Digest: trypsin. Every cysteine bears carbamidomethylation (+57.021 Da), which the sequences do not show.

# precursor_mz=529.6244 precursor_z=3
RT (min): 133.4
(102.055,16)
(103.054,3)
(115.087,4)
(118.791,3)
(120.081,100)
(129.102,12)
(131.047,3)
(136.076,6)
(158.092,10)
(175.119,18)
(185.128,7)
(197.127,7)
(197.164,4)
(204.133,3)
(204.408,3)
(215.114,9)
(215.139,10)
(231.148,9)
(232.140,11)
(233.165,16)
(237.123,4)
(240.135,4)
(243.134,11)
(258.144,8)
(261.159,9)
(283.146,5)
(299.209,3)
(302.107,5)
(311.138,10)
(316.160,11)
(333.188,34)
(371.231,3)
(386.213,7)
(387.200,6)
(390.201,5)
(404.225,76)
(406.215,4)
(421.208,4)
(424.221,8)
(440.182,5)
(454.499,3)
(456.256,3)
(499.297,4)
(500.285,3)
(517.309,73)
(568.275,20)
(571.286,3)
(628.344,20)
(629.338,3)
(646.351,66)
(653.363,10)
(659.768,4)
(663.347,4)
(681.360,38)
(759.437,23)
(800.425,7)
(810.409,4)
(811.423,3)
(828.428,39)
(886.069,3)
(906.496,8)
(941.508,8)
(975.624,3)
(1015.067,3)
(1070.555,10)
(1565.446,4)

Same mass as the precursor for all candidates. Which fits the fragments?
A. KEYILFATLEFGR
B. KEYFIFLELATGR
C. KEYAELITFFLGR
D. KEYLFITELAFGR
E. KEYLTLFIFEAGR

B
How many b and y ions match? 4 for A, 15 for B, 4 for C, 6 for D and 4 for E.

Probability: 0.99
Ions assigned: 102.055 = imm E; 120.081 = imm F; 136.076 = imm Y; 158.092 = y_1-NH3; 175.119 = y_1; 185.128 = int(LA); 215.114 = y_2-NH3; 215.139 = int(LE-CO); 232.140 = y_2; 233.165 = int(FI-CO); 240.135 = b_2-H2O; 243.134 = int(LE); 258.144 = b_2; 261.159 = int(FI); 283.146 = int(YF-CO); 311.138 = int(YF); 316.160 = y_3-NH3; 333.188 = y_3; 386.213 = y_4-H2O; 387.200 = y_4-NH3; 390.201 = int(FLE); 404.225 = y_4; 421.208 = b_3; 424.221 = int(YFI); 440.182 = int(EYF); 499.297 = y_5-H2O; 500.285 = y_5-NH3; 517.309 = y_5; 568.275 = b_4; 571.286 = int(YFIF); 628.344 = y_6-H2O; 646.351 = y_6; 653.363 = a_5; 663.347 = b_5-H2O; 681.360 = b_5; 759.437 = y_7; 810.409 = b_6-H2O; 828.428 = b_6; 906.496 = y_8; 941.508 = b_7; 1070.555 = b_8